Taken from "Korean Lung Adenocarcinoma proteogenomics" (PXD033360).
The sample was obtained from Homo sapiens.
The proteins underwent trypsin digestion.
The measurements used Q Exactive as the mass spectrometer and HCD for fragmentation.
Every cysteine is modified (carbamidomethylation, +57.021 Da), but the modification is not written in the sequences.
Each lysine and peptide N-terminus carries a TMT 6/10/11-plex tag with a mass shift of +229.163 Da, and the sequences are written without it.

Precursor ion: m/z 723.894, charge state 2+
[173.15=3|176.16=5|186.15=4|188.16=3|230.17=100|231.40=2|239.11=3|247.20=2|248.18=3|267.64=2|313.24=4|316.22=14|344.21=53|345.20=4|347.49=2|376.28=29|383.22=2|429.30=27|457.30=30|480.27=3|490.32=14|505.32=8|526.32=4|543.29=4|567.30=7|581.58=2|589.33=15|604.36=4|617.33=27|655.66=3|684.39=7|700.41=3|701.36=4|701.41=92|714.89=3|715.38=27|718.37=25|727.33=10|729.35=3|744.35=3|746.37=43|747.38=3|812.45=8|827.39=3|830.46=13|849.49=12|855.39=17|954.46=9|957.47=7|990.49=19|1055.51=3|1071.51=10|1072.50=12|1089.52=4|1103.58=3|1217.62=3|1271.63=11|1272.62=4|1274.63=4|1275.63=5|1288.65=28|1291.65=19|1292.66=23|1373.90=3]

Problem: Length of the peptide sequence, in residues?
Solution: 8 residues in total.

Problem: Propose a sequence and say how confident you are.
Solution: NLCEPNNK [99%]

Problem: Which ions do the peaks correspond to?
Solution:
ion	m/z
cleaved tag	230.17
a1	316.22
b1	344.21
y1	376.28
a2	429.30
b2	457.30
y2	490.32
y7-18(2+)	543.29
a3	589.33
y3	604.36
b3	617.33
y4-17	684.39
y4	701.41
prec-18(2+)	714.89
prec-17(2+)	715.38
a4	718.37
b4-17	729.35
b4	746.37
y5-18	812.45
y5	830.46
b6	957.47
y6	990.49
b7	1071.51
y7	1103.58

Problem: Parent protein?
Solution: Serotransferrin (TF, P02787), residues 523 to 530.

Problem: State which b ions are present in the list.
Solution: b1, b2, b3, b4, b6 and b7.

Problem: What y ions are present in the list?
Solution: y1, y2, y3, y4, y5, y6 and y7.